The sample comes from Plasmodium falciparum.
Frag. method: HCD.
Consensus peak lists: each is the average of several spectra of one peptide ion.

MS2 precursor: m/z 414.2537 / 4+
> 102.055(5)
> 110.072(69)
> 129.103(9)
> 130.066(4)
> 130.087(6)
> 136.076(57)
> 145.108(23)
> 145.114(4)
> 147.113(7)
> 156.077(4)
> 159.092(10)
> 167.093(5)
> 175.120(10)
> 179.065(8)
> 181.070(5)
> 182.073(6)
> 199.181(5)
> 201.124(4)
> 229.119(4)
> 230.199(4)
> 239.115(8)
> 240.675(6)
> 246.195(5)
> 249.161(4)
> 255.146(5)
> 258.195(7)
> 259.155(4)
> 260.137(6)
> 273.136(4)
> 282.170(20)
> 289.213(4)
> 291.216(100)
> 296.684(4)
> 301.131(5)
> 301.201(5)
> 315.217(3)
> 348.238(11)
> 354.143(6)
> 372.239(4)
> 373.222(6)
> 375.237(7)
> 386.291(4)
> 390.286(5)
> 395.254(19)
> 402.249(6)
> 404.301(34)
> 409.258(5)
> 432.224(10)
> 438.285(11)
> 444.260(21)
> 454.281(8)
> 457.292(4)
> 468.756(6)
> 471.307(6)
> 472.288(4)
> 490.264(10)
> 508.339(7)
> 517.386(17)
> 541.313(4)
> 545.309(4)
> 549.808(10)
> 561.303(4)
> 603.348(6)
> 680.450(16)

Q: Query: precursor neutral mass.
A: Take the m/z, subtract 1.00728, multiply what remains by 4, and you get 1652.986 Da.

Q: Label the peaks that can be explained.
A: 110.072 (Imm-H), 136.076 (Imm-Y), 145.108 (intact tag), 201.124 (int(ID-CO)), 229.119 (int(ID)), 239.115 (int(TH)), 273.136 (int(HY-CO)), 282.170 (b1), 291.216 (y1), 301.131 (int(HY)), 354.143 (int(DTH)), 386.291 (y2-H2O), 395.254 (b2), 404.301 (y2), 409.258 (y5²⁺), 508.339 (b3), 517.386 (y3), 680.450 (y4)

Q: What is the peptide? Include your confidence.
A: [+144.1021]-HIIIDTHYLLK[+144.1021]
Posterior probability: 99%

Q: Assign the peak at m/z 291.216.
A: m/z 291.216 = y1; the last residue (K), charge 1+.

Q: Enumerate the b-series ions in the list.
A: b1, b2 and b3.

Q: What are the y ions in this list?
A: y1, y2, y3, y4 and y5.